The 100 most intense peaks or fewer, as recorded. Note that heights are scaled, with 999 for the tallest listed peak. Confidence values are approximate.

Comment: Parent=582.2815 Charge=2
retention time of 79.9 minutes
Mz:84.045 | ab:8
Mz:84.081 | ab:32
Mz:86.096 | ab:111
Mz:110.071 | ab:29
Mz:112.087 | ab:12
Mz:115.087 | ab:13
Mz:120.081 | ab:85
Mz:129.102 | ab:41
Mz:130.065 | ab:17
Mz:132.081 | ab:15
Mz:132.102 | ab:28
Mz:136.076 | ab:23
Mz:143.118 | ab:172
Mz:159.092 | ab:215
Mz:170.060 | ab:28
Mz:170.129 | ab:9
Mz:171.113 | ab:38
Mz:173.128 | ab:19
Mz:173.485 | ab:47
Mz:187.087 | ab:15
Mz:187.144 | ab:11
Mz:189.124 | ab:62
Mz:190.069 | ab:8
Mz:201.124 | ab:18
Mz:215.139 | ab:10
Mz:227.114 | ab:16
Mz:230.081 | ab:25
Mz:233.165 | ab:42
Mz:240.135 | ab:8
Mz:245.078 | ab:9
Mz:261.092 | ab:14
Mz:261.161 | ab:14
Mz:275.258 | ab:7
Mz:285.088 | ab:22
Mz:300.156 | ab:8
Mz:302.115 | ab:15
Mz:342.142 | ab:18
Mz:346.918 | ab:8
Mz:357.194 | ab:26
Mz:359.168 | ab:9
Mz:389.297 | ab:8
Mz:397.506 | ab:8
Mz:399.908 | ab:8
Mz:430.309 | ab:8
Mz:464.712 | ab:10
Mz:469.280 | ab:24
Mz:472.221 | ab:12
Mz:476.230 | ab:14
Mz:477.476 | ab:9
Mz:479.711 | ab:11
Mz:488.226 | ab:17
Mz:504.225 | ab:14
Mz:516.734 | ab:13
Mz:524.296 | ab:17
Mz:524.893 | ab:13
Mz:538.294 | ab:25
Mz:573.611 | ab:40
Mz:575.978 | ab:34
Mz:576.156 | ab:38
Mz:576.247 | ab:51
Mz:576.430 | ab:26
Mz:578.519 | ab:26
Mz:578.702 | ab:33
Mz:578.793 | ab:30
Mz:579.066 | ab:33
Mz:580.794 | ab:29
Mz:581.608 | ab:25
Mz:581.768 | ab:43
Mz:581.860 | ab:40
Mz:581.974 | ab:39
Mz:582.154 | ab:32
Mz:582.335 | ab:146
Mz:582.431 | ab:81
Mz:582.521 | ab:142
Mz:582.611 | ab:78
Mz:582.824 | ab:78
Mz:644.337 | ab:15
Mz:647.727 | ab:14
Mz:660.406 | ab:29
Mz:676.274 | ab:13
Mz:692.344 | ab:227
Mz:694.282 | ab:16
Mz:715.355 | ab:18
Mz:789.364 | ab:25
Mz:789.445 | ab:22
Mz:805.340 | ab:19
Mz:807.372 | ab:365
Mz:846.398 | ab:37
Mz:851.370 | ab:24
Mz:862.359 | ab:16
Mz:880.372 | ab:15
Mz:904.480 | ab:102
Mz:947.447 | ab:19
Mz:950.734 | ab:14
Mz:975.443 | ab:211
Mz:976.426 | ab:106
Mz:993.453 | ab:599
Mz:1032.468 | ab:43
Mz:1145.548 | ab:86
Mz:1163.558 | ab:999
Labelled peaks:
m/z 132.10: y1 +L
m/z 189.12: y2 +G
m/z 692.34: y6
m/z 807.37: y7 +D
m/z 993.45: y8 +W
m/z 171.11: b2 +GL
m/z 357.19: b3 +W
m/z 472.22: b4 +D
m/z 715.36: b6 +SR
m/z 846.40: b7 +M
m/z 975.44: b8 +E
m/z 488.23: b8²⁺
m/z 1032.47: b9 +G
m/z 516.73: b9²⁺
m/z 300.16: y3-H2O
m/z 789.36: y7-H2O
m/z 976.43: y8-NH3
m/z 479.71: b8-NH3²⁺
m/z 143.12: a2
m/z 947.45: a8
m/z 1163.56: p
m/z 261.09: internal-ME
m/z 302.12: internal-WD
m/z 359.17: internal-DSR
m/z 504.23: internal-SRME
m/z 84.05: imm. E-H2O
m/z 86.10: imm. L/I
m/z 112.09: imm. R-NH3
m/z 159.09: imm. W
Proposed peptides:
#1 GLWDSRMEGL | 99%
Molecular formula: C50H78N14O16S
Calculated mass: 1162.5441 Da
Mass error: +3.7 ppm
Explained intensity: 61%
Bonds covered: 7 of 9
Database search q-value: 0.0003
Measured neutral mass: 1162.548 Da
Order not fixed by the main ion series: G1-L2, S5-R6

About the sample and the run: organism=Homo sapiens. Sample details: run type: fraction series; strain: SK-N-MC expressing HLA-A*02:01; material: cells; health: Ewing sarcoma; treatment: untreated; extract: HLA class I peptides (bb7.2 immunoprecipitation); fraction: 7. The samples were not digested with a protease. For these measurements the instrument was Orbitrap Fusion.